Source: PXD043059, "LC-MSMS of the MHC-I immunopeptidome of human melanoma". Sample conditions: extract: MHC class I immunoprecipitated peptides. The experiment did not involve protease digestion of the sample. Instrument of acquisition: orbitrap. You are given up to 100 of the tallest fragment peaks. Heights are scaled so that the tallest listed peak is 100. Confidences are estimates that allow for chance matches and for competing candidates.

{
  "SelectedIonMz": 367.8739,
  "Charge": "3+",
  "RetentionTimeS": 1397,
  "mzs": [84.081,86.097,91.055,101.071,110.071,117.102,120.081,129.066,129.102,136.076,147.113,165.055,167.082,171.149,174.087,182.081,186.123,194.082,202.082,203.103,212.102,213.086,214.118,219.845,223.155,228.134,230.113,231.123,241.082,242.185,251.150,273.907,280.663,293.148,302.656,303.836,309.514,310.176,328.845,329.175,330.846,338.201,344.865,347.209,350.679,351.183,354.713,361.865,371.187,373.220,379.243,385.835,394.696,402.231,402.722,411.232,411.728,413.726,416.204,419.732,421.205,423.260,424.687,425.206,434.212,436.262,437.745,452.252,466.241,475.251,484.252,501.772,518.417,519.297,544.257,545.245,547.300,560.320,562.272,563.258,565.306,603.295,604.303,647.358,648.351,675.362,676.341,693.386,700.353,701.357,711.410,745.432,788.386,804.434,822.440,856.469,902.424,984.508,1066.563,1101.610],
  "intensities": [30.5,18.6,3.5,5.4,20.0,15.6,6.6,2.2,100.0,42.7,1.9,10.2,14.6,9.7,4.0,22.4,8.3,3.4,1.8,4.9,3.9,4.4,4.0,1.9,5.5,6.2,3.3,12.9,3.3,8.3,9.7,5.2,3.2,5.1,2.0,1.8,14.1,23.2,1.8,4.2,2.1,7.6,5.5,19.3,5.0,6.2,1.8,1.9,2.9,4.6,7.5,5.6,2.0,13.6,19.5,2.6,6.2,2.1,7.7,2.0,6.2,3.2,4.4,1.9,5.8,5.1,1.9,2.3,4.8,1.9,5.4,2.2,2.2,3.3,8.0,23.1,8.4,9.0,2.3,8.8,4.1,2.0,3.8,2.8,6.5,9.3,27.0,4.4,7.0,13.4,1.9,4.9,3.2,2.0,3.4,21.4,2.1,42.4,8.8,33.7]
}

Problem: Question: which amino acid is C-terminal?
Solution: The residue is tyrosine (Y).

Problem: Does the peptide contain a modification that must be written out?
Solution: No, none.

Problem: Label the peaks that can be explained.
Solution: 182.081 y1 +Y, 310.176 y2 +K, 423.260 y3 +I, 560.320 y4 +H, 280.663 y4^2, 745.432 y6 +GK, 373.220 y6^2, 437.745 y7^2 +E, 501.772 y8^2 +Q, 228.134 b2 +VQ, 293.148 y2-NH3, 856.469 y7-H2O, 452.252 b8-NH3^2, 361.865 p-H2O^3, 1101.610 p, 379.243 internal KHI, 84.081 immonium K-NH3, 86.097 immonium L/I, 101.071 immonium Q, 110.071 immonium H, 136.076 immonium Y

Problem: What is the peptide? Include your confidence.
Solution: VQEGKHIKY (prob. 99%)

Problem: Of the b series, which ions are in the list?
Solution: b2.

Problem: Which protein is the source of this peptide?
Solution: Dihydrofolate reductase 2, mitochondrial (DHFR2, Q86XF0), residues 170 to 178.